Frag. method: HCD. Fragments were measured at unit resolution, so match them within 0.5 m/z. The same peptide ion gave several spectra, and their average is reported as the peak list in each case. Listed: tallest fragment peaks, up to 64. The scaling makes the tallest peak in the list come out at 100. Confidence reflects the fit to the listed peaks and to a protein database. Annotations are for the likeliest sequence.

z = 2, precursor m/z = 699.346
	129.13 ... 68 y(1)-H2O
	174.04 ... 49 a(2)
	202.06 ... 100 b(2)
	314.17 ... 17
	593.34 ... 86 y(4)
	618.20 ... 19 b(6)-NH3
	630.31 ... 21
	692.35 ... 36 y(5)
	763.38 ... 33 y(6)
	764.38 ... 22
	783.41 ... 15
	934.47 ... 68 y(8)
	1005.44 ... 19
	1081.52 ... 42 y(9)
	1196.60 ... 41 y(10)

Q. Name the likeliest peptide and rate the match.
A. NSDFGNAVIWFK (confidence 0.99)

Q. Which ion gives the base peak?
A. mz=202.06; ion=b(2); description=the first 2 residues (NS), charge 1+